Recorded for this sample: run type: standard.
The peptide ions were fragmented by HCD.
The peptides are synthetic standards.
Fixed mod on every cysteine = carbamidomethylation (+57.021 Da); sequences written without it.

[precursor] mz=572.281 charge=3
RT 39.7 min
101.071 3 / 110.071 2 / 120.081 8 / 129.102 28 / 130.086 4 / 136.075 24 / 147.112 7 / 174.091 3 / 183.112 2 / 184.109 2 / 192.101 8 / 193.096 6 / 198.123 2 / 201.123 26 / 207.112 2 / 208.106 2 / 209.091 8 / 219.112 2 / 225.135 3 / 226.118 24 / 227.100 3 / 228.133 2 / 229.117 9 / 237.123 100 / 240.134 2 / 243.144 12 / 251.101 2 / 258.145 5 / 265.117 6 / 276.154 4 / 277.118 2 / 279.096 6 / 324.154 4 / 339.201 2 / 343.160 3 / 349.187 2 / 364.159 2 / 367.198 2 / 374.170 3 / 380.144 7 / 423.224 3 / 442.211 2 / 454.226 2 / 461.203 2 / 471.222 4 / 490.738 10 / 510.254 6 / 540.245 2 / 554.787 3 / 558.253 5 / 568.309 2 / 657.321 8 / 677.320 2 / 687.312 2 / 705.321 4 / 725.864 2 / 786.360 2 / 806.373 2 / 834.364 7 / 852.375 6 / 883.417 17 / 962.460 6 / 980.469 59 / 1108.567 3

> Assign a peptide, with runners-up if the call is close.
* TYDLNKPPEFSFEK | confident, 99%

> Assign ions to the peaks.
a2+ at 237.123 | y8+ at 980.469 | y1-H2O+ at 129.102 | int DL-CO at 201.123 | Y immonium at 136.075 | y7+ at 883.417 | int NK at 243.144 | y8++ at 490.738 | int DL at 229.117 | y5+ at 657.321 | F immonium at 120.081 | int PE-H2O at 209.091 | b3+ at 380.144 | y1+ at 147.112 | b2+ at 265.117 | y4+ at 510.254 | int YD at 279.096 | y8-H2O+ at 962.460 | int PPEFS at 558.253 | y2-H2O+ at 258.145 | int PPEF at 471.222 | int PPE at 324.154 | y1-NH3+ at 130.086 | y2+ at 276.154 | int PPEFSF at 705.321 | y9+ at 1108.567 | int PE at 227.100 | int DLN at 343.160 | y9++ at 554.787 | y3+ at 423.224 | int PEF at 374.170 | y7++ at 442.211 | int YD-CO at 251.101 | y6+ at 786.360 | int LN at 228.133 | int EF at 277.118 | int PEFS at 461.203 | y12++ at 725.864

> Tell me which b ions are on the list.
b2 and b3.

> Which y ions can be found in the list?
y1, y2, y3, y4, y5, y6, y7, y8, y9 and y12.

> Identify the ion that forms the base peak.
That peak, m/z 237.123, is a2+: the first 2 residues (TY), charge 1+, minus CO.